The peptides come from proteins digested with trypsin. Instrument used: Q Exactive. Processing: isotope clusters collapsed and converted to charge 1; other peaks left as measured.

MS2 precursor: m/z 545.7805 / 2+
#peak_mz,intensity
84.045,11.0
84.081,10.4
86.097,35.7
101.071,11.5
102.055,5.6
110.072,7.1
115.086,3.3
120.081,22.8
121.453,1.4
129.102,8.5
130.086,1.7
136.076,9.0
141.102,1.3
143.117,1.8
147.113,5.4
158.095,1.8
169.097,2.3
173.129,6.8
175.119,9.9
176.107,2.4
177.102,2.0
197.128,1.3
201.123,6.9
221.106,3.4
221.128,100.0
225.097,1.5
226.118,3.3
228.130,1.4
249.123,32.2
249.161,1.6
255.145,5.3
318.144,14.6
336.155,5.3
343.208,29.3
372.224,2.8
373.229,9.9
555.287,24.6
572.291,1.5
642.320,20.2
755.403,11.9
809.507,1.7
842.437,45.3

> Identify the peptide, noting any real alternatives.
  TFSLSPDAPR, 0.99

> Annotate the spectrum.
86.097 is imm L/I | 120.081 is imm F | 141.102 is AP-CO internal | 158.095 is y_1-NH3+ | 169.097 is AP internal | 173.129 is SL-CO internal | 175.119 is y_1+ | 201.123 is SL internal | 221.128 is a_2+ | 249.123 is b_2+ | 255.145 is y_2-NH3+ | 318.144 is b_3-H2O+ | 336.155 is b_3+ | 343.208 is y_3+ | 555.287 is y_5+ | 642.320 is y_6+ | 755.403 is y_7+ | 842.437 is y_8+

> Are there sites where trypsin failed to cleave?
No, none.

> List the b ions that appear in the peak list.
b2 and b3.

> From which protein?
Intercellular adhesion molecule 5 (ICAM5, Q9UMF0), residues 223 to 232.

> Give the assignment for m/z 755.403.
The annotation at m/z 755.403 is y_7+, which stands for the last 7 residues (LSPDAPR), charge 1+.